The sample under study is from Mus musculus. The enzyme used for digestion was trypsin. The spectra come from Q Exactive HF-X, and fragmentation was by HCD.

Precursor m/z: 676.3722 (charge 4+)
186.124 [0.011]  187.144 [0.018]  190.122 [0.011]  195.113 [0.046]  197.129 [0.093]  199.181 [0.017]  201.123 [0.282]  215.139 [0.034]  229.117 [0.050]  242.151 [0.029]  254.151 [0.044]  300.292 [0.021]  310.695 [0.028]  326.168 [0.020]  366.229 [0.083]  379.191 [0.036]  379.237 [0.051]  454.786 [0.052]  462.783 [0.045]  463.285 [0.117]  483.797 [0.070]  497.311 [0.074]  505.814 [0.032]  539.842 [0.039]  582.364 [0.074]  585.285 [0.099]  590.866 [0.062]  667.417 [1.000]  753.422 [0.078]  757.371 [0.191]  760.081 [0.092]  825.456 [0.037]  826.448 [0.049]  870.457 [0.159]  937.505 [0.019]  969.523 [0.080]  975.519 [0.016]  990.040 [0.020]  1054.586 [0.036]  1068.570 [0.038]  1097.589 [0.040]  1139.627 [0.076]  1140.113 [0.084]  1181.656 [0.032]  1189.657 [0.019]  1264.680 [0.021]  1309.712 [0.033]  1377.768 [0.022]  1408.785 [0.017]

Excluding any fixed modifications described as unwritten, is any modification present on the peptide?
None to report.

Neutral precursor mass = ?
That works out to 2701.460 Da: (m/z − 1.00728) × 4.

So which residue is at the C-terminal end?
R, that is, arginine.

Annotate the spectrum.
- a2, 201.123
- y6, 757.371
- y7, 870.457
- y4, 585.285
- y19 3+, 760.081
- y8, 969.523
- y19 2+, 1139.627
- b2, 229.117
- int. PVG, 254.151
- y9, 1097.589
- y21 3+, 825.456
- y6 2+, 379.191
- y17 2+, 1054.586
- b22 2+, 1264.680
- b3, 326.168
- y16 2+, 990.040

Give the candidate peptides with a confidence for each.
1) DLPVGLEELRQLELQVLTAHSWR, 99%

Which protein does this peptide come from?
Lysine-specific demethylase 5C (Kdm5c, P41230), residues 1060 to 1082.

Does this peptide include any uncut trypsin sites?
1 in total, after R10.